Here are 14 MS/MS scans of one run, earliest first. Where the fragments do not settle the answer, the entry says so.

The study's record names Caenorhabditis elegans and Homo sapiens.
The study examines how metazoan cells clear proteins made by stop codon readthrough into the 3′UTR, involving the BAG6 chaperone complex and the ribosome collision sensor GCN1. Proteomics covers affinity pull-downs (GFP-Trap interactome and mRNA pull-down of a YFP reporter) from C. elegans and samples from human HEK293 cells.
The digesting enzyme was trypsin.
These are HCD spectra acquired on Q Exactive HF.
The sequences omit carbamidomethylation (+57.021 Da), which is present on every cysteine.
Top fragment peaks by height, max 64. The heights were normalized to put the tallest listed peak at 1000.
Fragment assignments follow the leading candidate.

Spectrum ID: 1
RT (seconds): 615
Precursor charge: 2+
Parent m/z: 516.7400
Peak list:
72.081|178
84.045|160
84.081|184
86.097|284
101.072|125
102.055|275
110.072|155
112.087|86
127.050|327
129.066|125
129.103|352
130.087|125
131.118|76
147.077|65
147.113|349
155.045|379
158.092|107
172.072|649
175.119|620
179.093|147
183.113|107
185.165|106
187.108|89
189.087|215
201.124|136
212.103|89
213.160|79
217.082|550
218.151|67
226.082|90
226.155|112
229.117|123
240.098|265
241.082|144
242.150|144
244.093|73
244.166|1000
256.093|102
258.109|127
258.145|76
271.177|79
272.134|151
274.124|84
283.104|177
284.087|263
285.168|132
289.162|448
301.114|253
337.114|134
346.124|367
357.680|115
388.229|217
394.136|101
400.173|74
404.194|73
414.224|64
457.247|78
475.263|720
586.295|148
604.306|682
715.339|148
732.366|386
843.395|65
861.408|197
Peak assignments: 175.119 (y(1) +R), 289.162 (y(2) +N), 388.229 (y(3) +V), 475.263 (y(4) +S), 604.306 (y(5) +E), 732.366 (y(6) +Q), 861.408 (y(7) +E), 172.072 (b(2) +GN), 301.114 (b(3) +E), 158.092 (y(1)-NH3), 272.134 (y(2)-NH3), 457.247 (y(4)-H2O), 586.295 (y(5)-H2O), 715.339 (y(6)-NH3), 357.680 (y(6)-H2O^2), 843.395 (y(7)-H2O), 155.045 (b(2)-NH3), 283.104 (b(3)-H2O), 284.087 (b(3)-NH3), 187.108 (internal-SV), 189.087 (internal-ES-CO), 217.082 (internal-ES), 226.082 (internal-NE-H2O), 240.098 (internal-EQ-H2O), 244.093 (internal-NE), 258.109 (internal-EQ), 72.081 (immonium V), 84.045 (immonium E-H2O), 101.072 (immonium Q), 102.055 (immonium E), 112.087 (immonium R-NH3)
Rank 1: GNEQESVNR
Posterior probability: 99%
Chemical formula: C39H65N15O18 | Calculated monoisotopic mass: 1031.4632 Da | Bonds covered: 7 of 8 | Measured neutral mass: 1031.465 Da

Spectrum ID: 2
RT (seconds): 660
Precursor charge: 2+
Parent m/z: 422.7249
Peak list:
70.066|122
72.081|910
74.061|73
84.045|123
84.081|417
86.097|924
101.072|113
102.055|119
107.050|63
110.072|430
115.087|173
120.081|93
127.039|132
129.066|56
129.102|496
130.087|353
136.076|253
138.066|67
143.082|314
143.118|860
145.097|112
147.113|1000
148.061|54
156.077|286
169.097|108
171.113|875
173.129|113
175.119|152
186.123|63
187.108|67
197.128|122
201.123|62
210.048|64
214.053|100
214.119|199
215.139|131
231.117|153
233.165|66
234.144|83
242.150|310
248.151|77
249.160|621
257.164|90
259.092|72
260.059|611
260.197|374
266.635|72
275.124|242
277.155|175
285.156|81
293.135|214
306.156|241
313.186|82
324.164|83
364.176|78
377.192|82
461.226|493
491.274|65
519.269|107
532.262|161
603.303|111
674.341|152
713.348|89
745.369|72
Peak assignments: 175.119 (y(1) +R), 377.192 (y(3) +MA), 603.303 (y(5) +EP), 674.341 (y(6) +A), 745.369 (y(7) +A), 171.113 (b(2) +VA), 242.150 (b(3) +A), 364.176 (y(7)-H2O^2), 143.118 (a(2)), 70.066 (immonium P), 72.081 (immonium V), 84.045 (immonium E-H2O), 102.055 (immonium E)
Rank 1: VAAEPMAR
Posterior probability: 90%
Chemical formula: C35H61N11O11S | Calculated monoisotopic mass: 843.4273 Da | Bonds covered: 5 of 7 | Measured neutral mass: 843.435 Da

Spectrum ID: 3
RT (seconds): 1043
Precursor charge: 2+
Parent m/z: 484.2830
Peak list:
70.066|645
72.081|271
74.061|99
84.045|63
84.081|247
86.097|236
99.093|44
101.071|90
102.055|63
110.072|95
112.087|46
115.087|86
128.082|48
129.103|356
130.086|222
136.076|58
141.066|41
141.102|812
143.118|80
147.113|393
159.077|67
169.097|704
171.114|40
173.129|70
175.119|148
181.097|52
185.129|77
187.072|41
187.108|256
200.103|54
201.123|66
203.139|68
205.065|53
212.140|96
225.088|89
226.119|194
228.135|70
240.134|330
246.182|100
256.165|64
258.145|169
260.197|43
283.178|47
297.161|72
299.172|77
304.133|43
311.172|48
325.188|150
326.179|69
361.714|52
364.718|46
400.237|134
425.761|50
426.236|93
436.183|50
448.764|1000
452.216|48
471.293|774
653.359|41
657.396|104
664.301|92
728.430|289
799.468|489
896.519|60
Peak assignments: 147.113 (y(1) +K), 657.396 (y(6)), 728.430 (y(7) +A), 364.718 (y(7)^2), 799.468 (y(8) +A), 400.237 (y(8)^2), 896.519 (y(9) +P), 448.764 (y(9)^2), 169.097 (b(2) +AP), 240.134 (b(3) +A), 311.172 (b(4) +A), 129.103 (y(1)-H2O), 130.086 (y(1)-NH3), 141.102 (a(2)), 212.140 (a(3)), 283.178 (a(4)), 70.066 (immonium P), 74.061 (immonium T), 84.081 (immonium K-NH3)
Rank 1: APAAPKTPSK
Posterior probability: 75%
Measured neutral mass: 966.551 Da

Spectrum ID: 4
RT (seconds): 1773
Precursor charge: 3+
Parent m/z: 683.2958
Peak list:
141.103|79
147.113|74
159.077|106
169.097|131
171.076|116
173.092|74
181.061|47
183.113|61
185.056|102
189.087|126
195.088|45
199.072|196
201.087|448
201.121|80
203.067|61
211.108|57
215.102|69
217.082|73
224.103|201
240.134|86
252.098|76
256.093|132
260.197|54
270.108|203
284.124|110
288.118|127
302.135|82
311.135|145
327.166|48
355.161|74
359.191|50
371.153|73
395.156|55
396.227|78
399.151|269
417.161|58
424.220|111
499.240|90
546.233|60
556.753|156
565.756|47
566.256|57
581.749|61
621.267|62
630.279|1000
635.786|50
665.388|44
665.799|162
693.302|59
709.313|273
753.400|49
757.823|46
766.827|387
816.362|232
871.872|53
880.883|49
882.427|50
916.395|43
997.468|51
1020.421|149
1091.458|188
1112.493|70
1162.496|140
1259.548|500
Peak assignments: 1020.421 (y(9)), 1091.458 (y(10) +A), 546.233 (y(10)^2), 1162.496 (y(11) +A), 581.749 (y(11)^2), 1259.548 (y(12) +P), 630.279 (y(12)^2), 665.799 (y(13)^2 +A), 709.313 (y(14)^2 +S), 766.827 (y(15)^2 +D), 816.362 (y(16)^2 +V), 880.883 (y(17)^2 +E), 916.395 (y(18)^2 +A), 217.082 (b(2) +ES), 288.118 (b(3) +A), 417.161 (b(4) +E), 621.267 (y(12)-H2O^2), 757.823 (y(15)-H2O^2), 871.872 (y(17)-H2O^2), 199.072 (b(2)-H2O), 270.108 (b(3)-H2O), 399.151 (b(4)-H2O), 189.087 (a(2)), 141.103 (internal-AP-CO), 159.077 (internal-SA), 169.097 (internal-AP), 173.092 (internal-AE-CO), 185.056 (internal-DS-H2O), 201.087 (internal-AE), 203.067 (internal-DS), 215.102 (internal-VD), 240.134 (internal-APA), 284.124 (internal-VDS-H2O), 302.135 (internal-VDS), 327.166 (internal-SAPA), 371.153 (internal-DSAP)
Rank 1: ESAEVDSAPAAGGRKDEDDE
Posterior probability: 99%
Chemical formula: C80H126N24O39 | Calculated monoisotopic mass: 2046.8614 Da | Bonds covered: 10 of 19 | Measured neutral mass: 2046.866 Da

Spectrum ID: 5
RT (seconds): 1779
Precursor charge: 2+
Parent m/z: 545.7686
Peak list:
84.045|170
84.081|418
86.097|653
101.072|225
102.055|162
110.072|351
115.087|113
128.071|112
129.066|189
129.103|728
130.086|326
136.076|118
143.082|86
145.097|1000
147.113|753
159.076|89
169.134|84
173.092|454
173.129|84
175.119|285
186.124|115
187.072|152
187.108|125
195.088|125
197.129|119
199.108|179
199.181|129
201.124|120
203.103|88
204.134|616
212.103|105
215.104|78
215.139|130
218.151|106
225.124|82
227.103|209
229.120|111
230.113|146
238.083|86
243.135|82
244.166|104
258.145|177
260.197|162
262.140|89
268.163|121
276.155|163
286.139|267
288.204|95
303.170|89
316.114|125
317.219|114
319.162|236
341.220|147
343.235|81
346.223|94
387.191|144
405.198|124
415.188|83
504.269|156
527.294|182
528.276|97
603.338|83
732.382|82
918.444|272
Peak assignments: 147.113 (y(1) +K), 276.155 (y(2) +E), 405.198 (y(3) +E), 504.269 (y(4) +V), 603.338 (y(5) +V), 732.382 (y(6) +E), 918.444 (y(8) +GE), 173.092 (b(2) +TA), 230.113 (b(3) +G), 129.103 (y(1)-H2O), 130.086 (y(1)-NH3), 258.145 (y(2)-H2O), 387.191 (y(3)-H2O), 212.103 (b(3)-H2O), 145.097 (a(2)), 316.114 (internal-GEE), 84.045 (immonium E-H2O), 84.081 (immonium K-NH3), 102.055 (immonium E)
Rank 1: TAGEEVVEEK
Posterior probability: 99%
Chemical formula: C45H75N11O20 | Calculated monoisotopic mass: 1089.5190 Da | Bonds covered: 8 of 9 | Measured neutral mass: 1089.523 Da

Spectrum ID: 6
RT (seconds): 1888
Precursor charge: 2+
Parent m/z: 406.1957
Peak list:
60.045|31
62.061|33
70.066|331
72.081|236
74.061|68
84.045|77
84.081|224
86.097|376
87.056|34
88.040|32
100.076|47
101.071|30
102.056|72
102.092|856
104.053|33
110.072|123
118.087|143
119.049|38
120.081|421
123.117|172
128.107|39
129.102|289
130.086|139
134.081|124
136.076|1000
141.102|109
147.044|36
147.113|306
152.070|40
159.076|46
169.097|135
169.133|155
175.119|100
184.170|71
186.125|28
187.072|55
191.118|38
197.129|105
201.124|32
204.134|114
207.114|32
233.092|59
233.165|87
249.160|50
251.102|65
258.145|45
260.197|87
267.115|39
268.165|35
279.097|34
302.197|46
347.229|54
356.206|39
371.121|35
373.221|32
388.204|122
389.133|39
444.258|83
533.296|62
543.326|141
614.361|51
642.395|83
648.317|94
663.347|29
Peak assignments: 147.113 (y(1) +K), 260.197 (y(2) +L), 347.229 (y(3) +S), 533.296 (y(5) +AD), 648.317 (y(6) +D), 279.097 (b(2) +YD), 129.102 (y(1)-H2O), 130.086 (y(1)-NH3), 258.145 (y(5)-H2O^2), 251.102 (a(2)), 389.133 (internal-DADS), 60.045 (immonium S), 84.081 (immonium K-NH3), 86.097 (immonium L/I), 88.040 (immonium D), 136.076 (immonium Y)
Rank 1: YDADSLK
Posterior probability: 95%
Chemical formula: C35H54N8O14 | Calculated monoisotopic mass: 810.3759 Da | Bonds covered: 5 of 6 | Measured neutral mass: 810.377 Da

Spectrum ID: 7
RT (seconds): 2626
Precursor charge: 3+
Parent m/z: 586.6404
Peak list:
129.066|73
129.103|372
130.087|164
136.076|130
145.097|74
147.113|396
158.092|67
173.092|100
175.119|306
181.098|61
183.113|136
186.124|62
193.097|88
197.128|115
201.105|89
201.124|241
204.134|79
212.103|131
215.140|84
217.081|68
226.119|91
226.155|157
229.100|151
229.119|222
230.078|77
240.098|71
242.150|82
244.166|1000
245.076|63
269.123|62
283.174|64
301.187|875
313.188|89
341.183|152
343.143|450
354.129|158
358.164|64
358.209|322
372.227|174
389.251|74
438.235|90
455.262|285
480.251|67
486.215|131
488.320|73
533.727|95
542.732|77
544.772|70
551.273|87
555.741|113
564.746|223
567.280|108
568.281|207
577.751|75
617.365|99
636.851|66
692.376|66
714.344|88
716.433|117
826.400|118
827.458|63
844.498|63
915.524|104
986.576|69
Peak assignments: 147.113 (y(1) +K), 389.251 (y(3) +NK), 488.320 (y(4) +V), 617.365 (y(5) +E), 716.433 (y(6) +V), 844.498 (y(7) +Q), 915.524 (y(8) +A), 986.576 (y(9) +A), 636.851 (y(13)^2), 229.119 (b(2) +LD), 358.164 (b(3) +E), 486.215 (b(4) +Q), 129.103 (y(1)-H2O), 130.087 (y(1)-NH3), 372.227 (y(3)-NH3), 827.458 (y(7)-NH3), 692.376 (y(14)-NH3^2), 201.124 (a(2))
Rank 1: LDEQGGATAAQVEVNKK
Posterior probability: 99%
Chemical formula: C73H124N22O28 | Calculated monoisotopic mass: 1756.8955 Da | Bonds covered: 11 of 16 | Measured neutral mass: 1756.899 Da

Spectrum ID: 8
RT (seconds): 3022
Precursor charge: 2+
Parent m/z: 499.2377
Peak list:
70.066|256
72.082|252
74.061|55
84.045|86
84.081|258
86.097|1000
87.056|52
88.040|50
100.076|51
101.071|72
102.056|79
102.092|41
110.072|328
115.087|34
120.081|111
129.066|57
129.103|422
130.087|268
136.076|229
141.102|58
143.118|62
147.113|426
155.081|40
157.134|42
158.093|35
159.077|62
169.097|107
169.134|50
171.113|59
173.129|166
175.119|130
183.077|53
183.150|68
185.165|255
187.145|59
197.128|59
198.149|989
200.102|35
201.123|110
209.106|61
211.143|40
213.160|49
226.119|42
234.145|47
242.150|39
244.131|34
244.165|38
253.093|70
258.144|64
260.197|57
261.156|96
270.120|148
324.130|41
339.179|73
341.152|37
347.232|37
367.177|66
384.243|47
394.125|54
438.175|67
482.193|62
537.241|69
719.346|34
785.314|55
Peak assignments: 147.113 (y(1) +K), 261.156 (y(2) +N), 785.314 (y(6)), 213.160 (b(2) +LV), 129.103 (y(1)-H2O), 130.087 (y(1)-NH3), 244.131 (y(2)-NH3), 185.165 (a(2)), 394.125 (internal-DDY), 72.082 (immonium V), 84.081 (immonium K-NH3), 86.097 (immonium L/I), 87.056 (immonium N), 88.040 (immonium D), 136.076 (immonium Y)
Rank 1: LVDDYMNK
Posterior probability: 75%
Measured neutral mass: 996.461 Da

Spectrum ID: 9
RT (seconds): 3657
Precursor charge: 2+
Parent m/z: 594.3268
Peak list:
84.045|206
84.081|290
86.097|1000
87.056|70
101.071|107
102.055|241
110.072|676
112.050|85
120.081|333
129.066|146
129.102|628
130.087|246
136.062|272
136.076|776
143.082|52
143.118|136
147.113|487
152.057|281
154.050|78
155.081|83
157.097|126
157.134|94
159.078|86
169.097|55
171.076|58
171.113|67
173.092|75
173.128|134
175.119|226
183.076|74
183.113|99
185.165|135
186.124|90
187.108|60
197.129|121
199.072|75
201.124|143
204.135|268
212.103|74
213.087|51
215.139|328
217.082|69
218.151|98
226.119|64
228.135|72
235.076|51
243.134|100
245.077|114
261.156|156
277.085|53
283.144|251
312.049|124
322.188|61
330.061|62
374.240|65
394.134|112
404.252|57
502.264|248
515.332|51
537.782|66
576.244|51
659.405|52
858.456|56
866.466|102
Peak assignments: 147.113 (y(1) +K), 204.135 (y(2) +G), 404.252 (y(4) +SL), 866.466 (y(8)), 502.264 (y(9)^2 +H), 537.782 (y(10)^2 +A), 322.188 (b(3) +LAH), 129.102 (y(1)-H2O), 130.087 (y(1)-NH3), 186.124 (y(2)-H2O), 187.108 (y(2)-NH3), 157.134 (a(2)), 84.045 (immonium E-H2O), 84.081 (immonium K-NH3), 86.097 (immonium L/I), 102.055 (immonium E), 110.072 (immonium H), 136.076 (immonium Y)
Rank 1: LAHGEYISLGK
Posterior probability: 99%
Chemical formula: C54H86N14O16 | Calculated monoisotopic mass: 1186.6346 Da | Bonds covered: 6 of 10 | Measured neutral mass: 1186.639 Da

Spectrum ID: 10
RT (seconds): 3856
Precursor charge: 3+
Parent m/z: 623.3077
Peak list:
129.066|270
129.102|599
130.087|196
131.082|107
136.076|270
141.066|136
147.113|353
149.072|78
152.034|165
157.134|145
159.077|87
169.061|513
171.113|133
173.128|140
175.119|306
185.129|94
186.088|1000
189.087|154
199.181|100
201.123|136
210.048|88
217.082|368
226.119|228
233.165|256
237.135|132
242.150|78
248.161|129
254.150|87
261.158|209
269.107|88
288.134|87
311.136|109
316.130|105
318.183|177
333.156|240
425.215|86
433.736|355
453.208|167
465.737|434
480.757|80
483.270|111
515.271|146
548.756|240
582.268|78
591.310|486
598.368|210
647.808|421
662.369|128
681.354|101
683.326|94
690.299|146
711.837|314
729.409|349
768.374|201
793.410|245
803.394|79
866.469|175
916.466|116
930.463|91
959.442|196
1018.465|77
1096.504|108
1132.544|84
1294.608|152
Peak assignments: 147.113 (y(1) +K), 681.354 (y(5)), 959.442 (y(7) +YD), 1096.504 (y(8) +H), 548.756 (y(8)^2), 1294.608 (y(10) +PT), 647.808 (y(10)^2), 683.326 (y(11)^2 +A), 711.837 (y(12)^2 +G), 768.374 (y(13)^2 +L), 186.088 (b(2) +GQ), 333.156 (b(3) +F), 129.102 (y(1)-H2O), 130.087 (y(1)-NH3), 169.061 (b(2)-NH3), 316.130 (b(3)-NH3), 226.119 (internal-GAP), 242.150 (internal-LGA), 318.183 (internal-FLG), 136.076 (immonium Y)
Rank 1: GQFLGAPTHYDYENKK
Posterior probability: 99%
Chemical formula: C85H122N22O26 | Calculated monoisotopic mass: 1866.8901 Da | Bonds covered: 9 of 15 | Measured neutral mass: 1866.901 Da

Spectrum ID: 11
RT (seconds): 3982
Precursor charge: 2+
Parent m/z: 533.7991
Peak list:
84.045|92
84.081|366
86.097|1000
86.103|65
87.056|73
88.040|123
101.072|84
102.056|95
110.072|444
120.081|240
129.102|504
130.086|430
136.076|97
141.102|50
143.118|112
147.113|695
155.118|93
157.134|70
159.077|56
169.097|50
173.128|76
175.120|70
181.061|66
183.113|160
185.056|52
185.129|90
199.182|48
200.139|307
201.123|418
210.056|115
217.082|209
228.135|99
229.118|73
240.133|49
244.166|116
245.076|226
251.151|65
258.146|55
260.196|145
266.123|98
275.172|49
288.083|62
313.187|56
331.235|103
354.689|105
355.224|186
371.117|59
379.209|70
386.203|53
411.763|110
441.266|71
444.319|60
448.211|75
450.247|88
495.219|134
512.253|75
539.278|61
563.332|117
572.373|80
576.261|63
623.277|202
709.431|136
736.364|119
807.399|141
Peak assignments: 147.113 (y(1) +K), 260.196 (y(2) +L), 331.235 (y(3) +A), 444.319 (y(4) +I), 572.373 (y(5) +Q), 709.431 (y(6) +H), 355.224 (y(6)^2), 411.763 (y(7)^2 +L), 245.076 (b(2) +DE), 495.219 (b(4) +LH), 623.277 (b(5) +Q), 736.364 (b(6) +I), 807.399 (b(7) +A), 129.102 (y(1)-H2O), 130.086 (y(1)-NH3), 88.040 (a(1)), 217.082 (a(2)), 157.134 (internal-IA-CO), 185.129 (internal-IA), 251.151 (internal-LH), 266.123 (internal-HQ), 313.187 (internal-QIA), 379.209 (internal-LHQ), 450.247 (internal-HQIA), 84.045 (immonium E-H2O), 84.081 (immonium K-NH3), 86.097 (immonium L/I), 101.072 (immonium Q), 102.056 (immonium E), 110.072 (immonium H)
Rank 1: DELHQIALK
Posterior probability: 99%
Chemical formula: C47H79N13O15 | Calculated monoisotopic mass: 1065.5819 Da | Bonds covered: 7 of 8 | Measured neutral mass: 1065.584 Da

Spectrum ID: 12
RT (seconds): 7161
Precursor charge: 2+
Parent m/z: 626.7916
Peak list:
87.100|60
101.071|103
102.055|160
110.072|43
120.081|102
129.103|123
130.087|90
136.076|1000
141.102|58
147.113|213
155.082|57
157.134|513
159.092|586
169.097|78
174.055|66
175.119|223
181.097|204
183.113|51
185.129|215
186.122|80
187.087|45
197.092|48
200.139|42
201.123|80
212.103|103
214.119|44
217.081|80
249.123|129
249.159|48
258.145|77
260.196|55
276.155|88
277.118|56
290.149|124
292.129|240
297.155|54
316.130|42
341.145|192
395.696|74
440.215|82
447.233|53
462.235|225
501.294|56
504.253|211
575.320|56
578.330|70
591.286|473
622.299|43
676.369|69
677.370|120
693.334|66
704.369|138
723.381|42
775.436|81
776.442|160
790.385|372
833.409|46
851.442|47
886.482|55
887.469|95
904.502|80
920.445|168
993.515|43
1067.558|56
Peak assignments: 175.119 (y(1) +R), 290.149 (y(2) +D), 622.299 (y(5) +QFG), 693.334 (y(6) +A), 790.385 (y(7) +P), 395.696 (y(7)^2), 277.118 (b(2) +EF), 102.055 (a(1)), 249.123 (a(2)), 297.155 (internal-PAQ), 101.071 (immonium Q), 120.081 (immonium F), 159.092 (immonium W)
Rank 1: EFWPAQFGDR
Posterior probability: 99%
Chemical formula: C59H77N15O16 | Calculated monoisotopic mass: 1251.5673 Da | Bonds covered: 6 of 9 | Measured neutral mass: 1251.569 Da

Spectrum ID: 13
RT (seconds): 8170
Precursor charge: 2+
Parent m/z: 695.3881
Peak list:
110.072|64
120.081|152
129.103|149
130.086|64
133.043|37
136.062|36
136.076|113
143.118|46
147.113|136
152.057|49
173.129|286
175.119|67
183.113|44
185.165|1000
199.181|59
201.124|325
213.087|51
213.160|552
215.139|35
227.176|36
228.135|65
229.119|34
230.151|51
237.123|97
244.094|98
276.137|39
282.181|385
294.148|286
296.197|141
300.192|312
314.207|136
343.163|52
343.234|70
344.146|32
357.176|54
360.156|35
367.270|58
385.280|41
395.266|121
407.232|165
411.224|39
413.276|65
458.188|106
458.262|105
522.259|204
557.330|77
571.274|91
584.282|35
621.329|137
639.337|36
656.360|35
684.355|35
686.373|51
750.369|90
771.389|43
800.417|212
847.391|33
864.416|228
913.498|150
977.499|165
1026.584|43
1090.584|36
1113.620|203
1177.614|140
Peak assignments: 147.113 (y(1) +K), 294.148 (y(2) +M(ox)), 407.232 (y(3) +I), 522.259 (y(4) +D), 621.329 (y(5) +V), 750.369 (y(6) +E), 864.416 (y(7) +N), 977.499 (y(8) +L), 1090.584 (y(9) +L), 1177.614 (y(10) +S), 213.160 (b(2) +VL), 300.192 (b(3) +S), 413.276 (b(4) +L), 129.103 (y(1)-H2O), 130.086 (y(1)-NH3), 230.151 (y(2)-CH4SO), 276.137 (y(2)-H2O), 343.234 (y(3)-CH4SO), 458.262 (y(4)-CH4SO), 557.330 (y(5)-CH4SO), 686.373 (y(6)-CH4SO), 800.417 (y(7)-CH4SO), 847.391 (y(7)-NH3), 913.498 (y(8)-CH4SO), 1026.584 (y(9)-CH4SO), 1113.620 (y(10)-CH4SO), 282.181 (b(3)-H2O), 395.266 (b(4)-H2O), 185.165 (a(2)), 385.280 (a(4)), 173.129 (internal-LS-CO), 183.113 (internal-LS-H2O), 199.181 (internal-LL-CO), 201.124 (internal-LS), 227.176 (internal-LL), 228.135 (internal-LN), 229.119 (internal-EV), 244.094 (internal-NE), 296.197 (internal-LSL-H2O), 314.207 (internal-LSL), 343.163 (internal-NEV), 344.146 (internal-EVD), 357.176 (internal-LNE), 458.188 (internal-NEVD)
Rank 1: VLSLLNEVDIM(ox)K
Posterior probability: 99%
Chemical formula: C61H108N14O20S | Calculated monoisotopic mass: 1388.7585 Da | Bonds covered: 10 of 11 | Measured neutral mass: 1388.762 Da

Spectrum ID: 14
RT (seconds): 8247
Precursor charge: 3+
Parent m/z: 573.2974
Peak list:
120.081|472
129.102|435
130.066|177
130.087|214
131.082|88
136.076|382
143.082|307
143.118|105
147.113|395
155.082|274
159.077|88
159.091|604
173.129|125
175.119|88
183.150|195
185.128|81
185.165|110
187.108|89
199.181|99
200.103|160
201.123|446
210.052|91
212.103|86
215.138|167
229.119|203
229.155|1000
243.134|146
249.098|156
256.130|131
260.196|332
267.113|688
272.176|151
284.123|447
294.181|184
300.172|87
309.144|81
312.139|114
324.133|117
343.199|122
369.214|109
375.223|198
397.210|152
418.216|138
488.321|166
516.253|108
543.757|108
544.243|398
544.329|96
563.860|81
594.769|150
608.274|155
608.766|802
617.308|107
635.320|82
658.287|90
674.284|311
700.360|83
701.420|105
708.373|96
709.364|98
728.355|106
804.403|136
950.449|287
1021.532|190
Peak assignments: 147.113 (y(1) +K), 294.181 (y(2) +F), 544.329 (y(4) +HI), 1021.532 (y(8)), 709.364 (y(12)^2), 143.082 (b(2) +AA), 200.103 (b(3) +G), 129.102 (y(1)-H2O), 130.087 (y(1)-NH3), 700.360 (y(12)-H2O^2), 256.130 (internal-GTP), 284.123 (internal-PGE), 397.210 (internal-PGEI), 120.081 (immonium F), 136.076 (immonium Y), 159.091 (immonium W)
Rank 1: AAGTPGEIAGYWHIFK
Posterior probability: 90%
Chemical formula: C82H116N20O21 | Calculated monoisotopic mass: 1716.8624 Da | Bonds covered: 7 of 15 | Measured neutral mass: 1716.870 Da